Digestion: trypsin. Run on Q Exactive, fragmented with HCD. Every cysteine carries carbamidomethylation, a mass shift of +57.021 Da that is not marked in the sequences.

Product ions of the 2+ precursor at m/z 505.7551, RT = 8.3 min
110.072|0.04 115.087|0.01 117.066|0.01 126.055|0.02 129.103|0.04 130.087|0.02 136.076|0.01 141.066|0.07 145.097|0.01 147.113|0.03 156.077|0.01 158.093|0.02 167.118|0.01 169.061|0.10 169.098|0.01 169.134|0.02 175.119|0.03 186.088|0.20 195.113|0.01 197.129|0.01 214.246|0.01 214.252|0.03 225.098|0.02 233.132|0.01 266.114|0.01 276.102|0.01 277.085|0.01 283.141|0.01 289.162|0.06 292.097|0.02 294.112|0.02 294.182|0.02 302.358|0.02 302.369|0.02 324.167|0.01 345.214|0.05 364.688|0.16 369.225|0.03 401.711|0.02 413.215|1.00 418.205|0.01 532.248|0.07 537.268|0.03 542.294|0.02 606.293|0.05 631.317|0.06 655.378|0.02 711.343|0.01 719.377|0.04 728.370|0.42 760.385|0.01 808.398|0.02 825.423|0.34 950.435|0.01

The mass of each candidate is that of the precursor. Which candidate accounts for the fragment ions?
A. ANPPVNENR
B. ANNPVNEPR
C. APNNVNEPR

A fits best. Matching b and y ions: 11 for A, 4 for B and 5 for C.

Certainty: 99%
Peak labels: a2 158.093, int(PP-CO) 167.118, b2-NH3 169.061, int(PV-CO) 169.134, y1 175.119, b2 186.088, int(PP) 195.113, int(PV) 197.129, b3-NH3 266.114, b3 283.141, y2 289.162, int(PPV) 294.182, y6^2 364.688, y7^2 413.215, y3 418.205, y4 532.248, int(PPVNE) 537.268, y5 631.317, y6-NH3 711.343, y6 728.370, y7-NH3 808.398, y7 825.423